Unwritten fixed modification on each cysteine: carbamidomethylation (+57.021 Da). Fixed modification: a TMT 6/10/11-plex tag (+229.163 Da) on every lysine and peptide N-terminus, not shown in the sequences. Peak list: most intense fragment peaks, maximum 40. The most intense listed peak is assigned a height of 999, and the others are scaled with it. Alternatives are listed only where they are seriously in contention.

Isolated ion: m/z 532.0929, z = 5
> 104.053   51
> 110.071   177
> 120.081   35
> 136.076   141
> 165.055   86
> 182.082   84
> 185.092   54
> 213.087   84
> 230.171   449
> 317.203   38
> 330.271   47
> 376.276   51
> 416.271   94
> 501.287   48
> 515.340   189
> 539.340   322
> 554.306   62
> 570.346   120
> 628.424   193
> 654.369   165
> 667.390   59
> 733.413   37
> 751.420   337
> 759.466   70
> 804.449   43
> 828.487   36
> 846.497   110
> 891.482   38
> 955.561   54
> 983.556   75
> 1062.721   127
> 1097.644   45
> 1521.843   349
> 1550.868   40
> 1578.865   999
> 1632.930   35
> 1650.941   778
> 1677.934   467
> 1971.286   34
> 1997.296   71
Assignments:
| m/z | ion |
|---|---|
| 104.053 | imm(M) |
| 110.071 | imm(H) |
| 136.076 | imm(Y) |
| 182.082 | y1 |
| 185.092 | internal PD-CO |
| 213.087 | internal PD |
| 230.171 | tag ion |
| 317.203 | b1 |
| 416.271 | b2 |
| 515.340 | b3 |
| 539.340 | y2 |
| 570.346 | internal PDK |
| 628.424 | b4 |
| 654.369 | y3 |
| 733.413 | y4-H2O |
| 751.420 | y4 |
| 759.466 | b5 |
| 828.487 | b6-H2O |
| 846.497 | b6 |
| 955.561 | a7 |
| 983.556 | b7 |
| 1521.843 | b12 |
| 1550.868 | a13 |
| 1578.865 | b13 |
| 1677.934 | b14 |
Sequence: SVVLMSHLGRPDGVPMPDKY - confident
Formula: C113[13C]8H196N28[15N]2O32S2
Precursor error: -0.0 ppm
Share of listed intensity explained: 75%
Protein: Phosphoglycerate kinase 1 (PGK1, P00558)
Protein's organism: Homo sapiens
Observed mass: 2655.428 Da
Stretches of unproven order: L8-D12, P15-M16

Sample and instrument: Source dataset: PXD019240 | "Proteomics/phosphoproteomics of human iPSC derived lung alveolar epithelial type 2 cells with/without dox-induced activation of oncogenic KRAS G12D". Sample: Homo sapiens. The sample: strain: iPSC line with NKX2-1 GFP and SFTPC tdTomato reporters; material: iPSC-derived alveolar epithelial type 2 cells; genotype: doxycycline-inducible KRAS G12D in AAVS1; extract: whole proteome; tmt mix: doxycycline vs vehicle. Proteins were cut into peptides with trypsin. Acquired on Q Exactive HF-X. These are deconvoluted peaks, so an ion of higher charge, the precursor included, can appear at its 1+ m/z.